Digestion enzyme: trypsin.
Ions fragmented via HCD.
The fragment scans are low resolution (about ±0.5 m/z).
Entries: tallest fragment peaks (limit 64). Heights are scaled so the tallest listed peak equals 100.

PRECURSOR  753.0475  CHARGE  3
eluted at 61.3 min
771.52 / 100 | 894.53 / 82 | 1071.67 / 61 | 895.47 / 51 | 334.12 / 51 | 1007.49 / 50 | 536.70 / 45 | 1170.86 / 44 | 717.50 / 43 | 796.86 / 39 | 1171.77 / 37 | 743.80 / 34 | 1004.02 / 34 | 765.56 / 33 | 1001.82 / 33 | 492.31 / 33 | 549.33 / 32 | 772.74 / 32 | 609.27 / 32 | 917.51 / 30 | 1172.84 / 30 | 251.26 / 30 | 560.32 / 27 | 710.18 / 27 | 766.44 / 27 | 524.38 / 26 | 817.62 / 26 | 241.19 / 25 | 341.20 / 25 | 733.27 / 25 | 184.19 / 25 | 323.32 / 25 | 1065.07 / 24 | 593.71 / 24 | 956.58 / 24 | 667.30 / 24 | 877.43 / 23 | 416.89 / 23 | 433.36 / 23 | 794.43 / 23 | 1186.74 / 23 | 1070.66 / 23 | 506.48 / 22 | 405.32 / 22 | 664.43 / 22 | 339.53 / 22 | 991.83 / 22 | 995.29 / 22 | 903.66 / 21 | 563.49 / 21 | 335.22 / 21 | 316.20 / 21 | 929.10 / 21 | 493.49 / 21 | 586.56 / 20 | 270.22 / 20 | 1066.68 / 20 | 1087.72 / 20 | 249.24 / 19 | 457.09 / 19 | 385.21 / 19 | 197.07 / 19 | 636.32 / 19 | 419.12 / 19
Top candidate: HIIQGPM[+15.9949]YDVSGTAPVNVTNK - 90%
Modifications: oxidation on M7 | Elemental formula: C98H157N27O32S | Calculated mass: 2256.1209 Da | Share of listed intensity explained: 24% | Backbone bonds with an ion: 8 of 20 | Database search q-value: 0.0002 | Order not fixed by the main ion series: H1-I2, I3-Q4, P6-M7, S11-A14, P15-K21
Peak identities:
251.26	b2
492.31	b4
536.70	b9^2
549.33	b5
733.27	y14^2
743.80	b14^2
771.52	y7
956.58	b8
1004.02	y19^2
1071.67	b9
1087.72	y11
1186.74	y12